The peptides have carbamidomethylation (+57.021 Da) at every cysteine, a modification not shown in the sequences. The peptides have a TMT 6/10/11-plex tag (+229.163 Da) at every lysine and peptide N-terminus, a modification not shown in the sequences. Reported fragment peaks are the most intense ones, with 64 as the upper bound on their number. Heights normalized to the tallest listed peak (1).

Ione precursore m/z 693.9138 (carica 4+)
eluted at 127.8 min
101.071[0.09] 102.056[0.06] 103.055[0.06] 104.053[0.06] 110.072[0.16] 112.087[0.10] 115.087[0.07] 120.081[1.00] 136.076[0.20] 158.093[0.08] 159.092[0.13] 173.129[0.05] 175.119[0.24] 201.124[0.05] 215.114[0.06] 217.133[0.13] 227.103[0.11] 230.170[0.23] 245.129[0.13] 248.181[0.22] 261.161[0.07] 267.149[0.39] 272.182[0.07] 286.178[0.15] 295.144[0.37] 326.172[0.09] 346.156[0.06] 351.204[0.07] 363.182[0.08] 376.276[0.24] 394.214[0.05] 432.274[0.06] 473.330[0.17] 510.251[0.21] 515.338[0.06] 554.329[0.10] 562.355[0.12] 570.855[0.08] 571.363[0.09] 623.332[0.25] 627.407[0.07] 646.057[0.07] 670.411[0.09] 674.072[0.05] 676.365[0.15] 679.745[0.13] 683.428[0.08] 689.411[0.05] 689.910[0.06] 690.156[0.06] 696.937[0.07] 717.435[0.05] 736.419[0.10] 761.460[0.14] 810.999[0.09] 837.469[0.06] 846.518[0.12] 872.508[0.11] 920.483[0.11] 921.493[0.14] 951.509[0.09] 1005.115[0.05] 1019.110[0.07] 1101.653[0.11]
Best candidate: ANRPFLVLIREVALNTIIFMGR
Estimated probability: 0.90
PTMs: only the fixed ones; Formula: C125[13C]4H215N34[15N]O30S; Monoisotopic mass: 2771.6199 Da; Precursor mass error: +2.2 ppm; Share of listed intensity explained: 55%; Cleavages seen: 10 of 21; Protein match: Antithrombin-III (SERPINC1, F1MSZ6); Protein's organism: Bos taurus; Precursor neutral mass: 2771.626 Da; Order not fixed by the main ion series: A1-R3, P4-L8, R10-L14, M20-G21
Peaks accounted for: imm F 120.081; y5+ 623.332; y1+ 175.119; cleaved tag 230.170; y4+ 510.251; b3++ 286.178; b11-NH3++ 761.460; int PF 245.129; b16+++ 679.745; int PF-CO 217.133; b13-NH3++ 846.518; b8-NH3++ 562.355; y19++ 1101.653; y6+ 736.419; imm R-NH3 112.087; b3-NH3+ 554.329; b12-NH3++ 810.999; y8+ 951.509; y1-NH3+ 158.093; b8++ 570.855; y3+ 363.182; b15+++ 646.057; b10-NH3++ 696.937; b16++ 1019.110; b9++ 627.407; int FL 261.161; imm M 104.053; y7+ 837.469; y2-NH3+ 215.114; imm E 102.056; y3-NH3+ 346.156; b17+++ 717.435; precursor-H2O++++ 689.411

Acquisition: The biological source of the sample is Bos taurus. Experimental condition: material: serum. The proteins were cleaved with trypsin. The instrument used was Q Exactive.